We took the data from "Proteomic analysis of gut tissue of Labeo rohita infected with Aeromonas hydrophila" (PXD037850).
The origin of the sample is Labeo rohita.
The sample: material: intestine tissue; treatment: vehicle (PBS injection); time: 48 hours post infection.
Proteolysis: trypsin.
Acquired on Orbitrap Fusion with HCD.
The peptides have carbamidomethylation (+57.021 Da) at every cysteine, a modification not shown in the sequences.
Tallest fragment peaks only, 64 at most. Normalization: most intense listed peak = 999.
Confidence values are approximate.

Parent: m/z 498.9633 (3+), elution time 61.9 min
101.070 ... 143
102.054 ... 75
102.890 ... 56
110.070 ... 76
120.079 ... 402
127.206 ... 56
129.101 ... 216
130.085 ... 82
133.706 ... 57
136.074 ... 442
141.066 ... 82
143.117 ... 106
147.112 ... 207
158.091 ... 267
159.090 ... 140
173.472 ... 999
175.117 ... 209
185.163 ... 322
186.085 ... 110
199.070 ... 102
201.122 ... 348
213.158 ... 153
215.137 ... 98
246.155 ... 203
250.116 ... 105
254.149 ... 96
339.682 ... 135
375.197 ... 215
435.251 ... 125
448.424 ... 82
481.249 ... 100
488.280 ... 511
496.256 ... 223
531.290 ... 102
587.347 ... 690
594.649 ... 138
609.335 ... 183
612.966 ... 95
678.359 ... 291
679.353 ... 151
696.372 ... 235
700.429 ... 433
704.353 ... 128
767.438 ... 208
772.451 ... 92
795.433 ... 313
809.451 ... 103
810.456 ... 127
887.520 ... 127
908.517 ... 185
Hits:
1) RNPQLSVLVLEAR (confident)
Modifications: none | Elemental formula: C65H115N21O19 | Monoisotopic mass: 1493.8678 Da | Mass error: +0.2 ppm | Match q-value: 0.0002 | Precursor neutral mass: 1493.868 Da
Ion assignments:
| m/z | ion |
|---|---|
| 175.117 | y1 |
| 246.155 | y2 |
| 375.197 | y3 |
| 488.280 | y4 |
| 587.347 | y5 |
| 700.429 | y6 |
| 496.256 | b4 |
| 609.335 | b5 |
| 696.372 | b6 |
| 795.433 | b7 |
| 908.517 | b8 |
| 158.091 | y1-NH3 |
| 435.251 | y8-NH3 2+ |
| 678.359 | b6-H2O |
| 679.353 | b6-NH3 |
| 339.682 | b6-H2O 2+ |
| 185.163 | internal VL-CO |
| 201.122 | internal LS |
| 213.158 | internal VL |
| 101.070 | imm Q |
| 102.054 | imm E |